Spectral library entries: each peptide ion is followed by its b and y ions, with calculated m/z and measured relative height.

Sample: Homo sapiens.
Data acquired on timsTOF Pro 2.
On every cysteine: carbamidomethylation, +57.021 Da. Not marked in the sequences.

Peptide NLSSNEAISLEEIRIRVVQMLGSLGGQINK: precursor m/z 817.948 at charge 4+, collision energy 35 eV
374.240 | 100 y3
559.320 | 40 y5
616.341 | 72 y6
645.284 | 73 b6
916.437 | 17 b9
986.563 | 75 y10
1056.109 | 86 y19^2
1198.652 | 80 b21^2

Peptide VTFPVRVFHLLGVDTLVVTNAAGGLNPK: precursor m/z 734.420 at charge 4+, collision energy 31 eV
201.123 | 3 b2
244.166 | 24 y2
358.208 | 18 y3
471.754 | 30 y10^2
521.288 | 27 y11^2
528.314 | 33 y5
542.309 | 26 b9^2
585.336 | 100 y6
598.851 | 26 b10^2
655.393 | 25 b11^2
656.373 | 70 y7
683.903 | 22 b12^2
727.410 | 38 y8
733.438 | 26 b13^2
735.402 | 25 y15^2
790.951 | 16 b14^2
799.482 | 10 b7
841.453 | 19 y9
841.475 | 32 b15^2
898.017 | 37 b16^2
942.500 | 41 y10
946.551 | 7 b8
947.551 | 36 b17^2
997.085 | 32 b18^2
1041.569 | 20 y11
1047.609 | 21 b19^2
1196.694 | 11 b10
1232.689 | 17 b24^2

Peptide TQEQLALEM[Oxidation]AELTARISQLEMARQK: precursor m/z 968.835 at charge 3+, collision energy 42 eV
359.156 | 49 b3
487.215 | 100 b4
600.299 | 59 b5
671.336 | 66 b6
680.380 | 71 y11^2
784.420 | 68 b7
913.463 | 46 b8
996.522 | 60 y17^2
1061.043 | 76 y18^2
1117.585 | 73 y19^2
1153.104 | 32 y20^2
1209.646 | 90 y21^2
1315.667 | 73 b23^2
1338.196 | 76 y23^2

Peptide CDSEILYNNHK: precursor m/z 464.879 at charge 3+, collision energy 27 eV
338.164 | 52 y5^2
363.097 | 27 b3
492.139 | 47 b4
512.258 | 100 y4
515.769 | 29 y8^2
605.224 | 35 b5
616.799 | 39 y10^2
675.321 | 87 y5
718.308 | 43 b6
788.405 | 28 y6
901.489 | 27 y7

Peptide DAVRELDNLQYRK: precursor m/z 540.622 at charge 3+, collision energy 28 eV
286.140 | 13 b3
286.145 | 30 b5^2
297.672 | 38 y4^2
303.214 | 21 y2
342.687 | 43 b6^2
400.201 | 40 b7^2
411.235 | 46 y6^2
442.241 | 22 b4
457.222 | 34 b8^2
466.277 | 67 y3
468.749 | 26 y7^2
513.764 | 29 b9^2
525.291 | 37 y8^2
571.283 | 24 b5
594.336 | 69 y4
667.862 | 42 y10^2
684.367 | 27 b6
707.420 | 37 y5
717.397 | 38 y11^2
737.376 | 43 b12^2
799.394 | 44 b7
821.463 | 21 y6
913.437 | 100 b8
936.490 | 26 y7
1026.521 | 48 b9
1154.580 | 11 b10

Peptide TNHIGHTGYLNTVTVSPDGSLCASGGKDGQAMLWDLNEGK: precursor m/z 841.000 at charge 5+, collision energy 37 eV
333.177 | 33 y3
353.157 | 43 b3
431.209 | 48 y7^2
447.220 | 65 y4
466.241 | 38 b4
487.751 | 50 y8^2
491.230 | 39 b9^2
547.773 | 38 b10^2
553.271 | 39 y9^2
560.304 | 40 y5
655.318 | 37 b12^2
660.321 | 24 b6
675.331 | 100 y6
704.852 | 35 b13^2
755.376 | 60 b14^2
761.369 | 7 b7
804.910 | 48 b15^2
818.390 | 18 b8
831.401 | 30 y15^2
848.426 | 34 b16^2
859.912 | 20 y16^2
861.410 | 74 y7
903.428 | 40 y17^2
938.947 | 38 y18^2
954.466 | 30 b18^2
974.494 | 46 y8
981.454 | 15 b9
982.977 | 34 b19^2
1018.962 | 54 y19^2
1026.493 | 28 b20^2
1075.504 | 33 y20^2
1083.035 | 88 b21^2
1094.538 | 21 b10
1147.531 | 4 y22^2
1176.572 | 31 y10
1205.044 | 31 y23^2
1242.085 | 44 b24^2
1253.570 | 41 y24^2
1297.087 | 30 y25^2
1304.630 | 19 y11
1309.628 | 29 b12
1397.145 | 27 y27^2
1408.697 | 11 b13
1608.813 | 17 b15
1695.845 | 12 b16

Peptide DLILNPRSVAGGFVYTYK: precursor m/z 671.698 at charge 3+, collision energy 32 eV
229.118 | 35 b2
310.176 | 33 y2
342.202 | 56 b3
411.224 | 56 y3
455.286 | 20 b4
569.329 | 23 b5
574.287 | 32 y4
673.356 | 18 y5
674.356 | 24 y12^2
722.883 | 73 y13^2
779.904 | 94 y14^2
820.424 | 12 y6
822.483 | 6 b7
836.446 | 100 y15^2
852.459 | 13 b16^2
877.445 | 6 y7
892.988 | 68 y16^2
909.515 | 8 b8
934.467 | 12 y8
1005.504 | 14 y9
1008.584 | 6 b9
1079.621 | 17 b10
1104.572 | 25 y10
1136.642 | 22 b11
1191.604 | 11 y11

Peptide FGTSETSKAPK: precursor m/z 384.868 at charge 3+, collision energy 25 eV
244.166 | 74 y2
315.203 | 53 y3
424.230 | 88 y8^2
443.298 | 42 y4
474.753 | 100 y9^2
503.264 | 33 y10^2
530.330 | 59 y5
631.377 | 44 y6
760.420 | 37 y7
847.452 | 59 y8

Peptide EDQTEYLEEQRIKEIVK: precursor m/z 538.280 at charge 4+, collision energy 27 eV
245.077 | 30 b2
373.135 | 57 b3
507.327 | 100 y8^2
571.848 | 62 y9^2
636.370 | 78 y10^2
692.912 | 54 y11^2
774.443 | 51 y12^2
838.965 | 15 y13^2
889.488 | 61 y14^2

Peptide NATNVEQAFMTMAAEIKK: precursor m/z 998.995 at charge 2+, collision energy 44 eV
287.135 | 45 b3
388.292 | 62 y3
500.246 | 100 b5
517.334 | 39 y4
588.372 | 48 y5
629.289 | 35 b6
659.409 | 45 y6
757.348 | 30 b7
790.449 | 39 y7
828.385 | 53 b8
891.497 | 40 y8
975.453 | 44 b9
1022.537 | 78 y9
1106.494 | 38 b10
1169.606 | 64 y10
1240.643 | 44 y11
1338.582 | 33 b12
1368.701 | 30 y12
1409.619 | 17 b13
1497.744 | 5 y13

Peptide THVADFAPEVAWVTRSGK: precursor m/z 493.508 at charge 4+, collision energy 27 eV
239.114 | 73 b2
338.182 | 53 b3
409.219 | 48 b4
417.235 | 87 y7^2
447.267 | 50 y4
452.754 | 77 y8^2
502.288 | 81 y9^2
524.246 | 100 b5
548.315 | 7 y5
566.809 | 78 y10^2
615.336 | 73 y11^2
647.383 | 80 y6
671.315 | 48 b6
724.388 | 59 y13^2
742.352 | 8 b7
833.463 | 72 y7
904.500 | 68 y8
1003.568 | 30 y9
1132.611 | 35 y10

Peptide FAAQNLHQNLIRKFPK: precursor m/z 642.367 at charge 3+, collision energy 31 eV
219.113 | 39 b2
244.166 | 23 y2
290.150 | 50 b3
391.234 | 41 y3
532.251 | 31 b5
569.294 | 72 b10^2
572.353 | 45 y9^2
640.883 | 94 y10^2
645.336 | 28 b6
675.430 | 32 y5
697.425 | 73 y11^2
754.446 | 94 y12^2
767.934 | 58 b13^2
782.394 | 28 b7
788.514 | 38 y6
818.476 | 96 y13^2
841.468 | 60 b14^2
853.994 | 73 y14^2
889.513 | 100 y15^2
889.994 | 69 b15^2
910.453 | 45 b8
1015.641 | 9 y8
1143.700 | 26 y9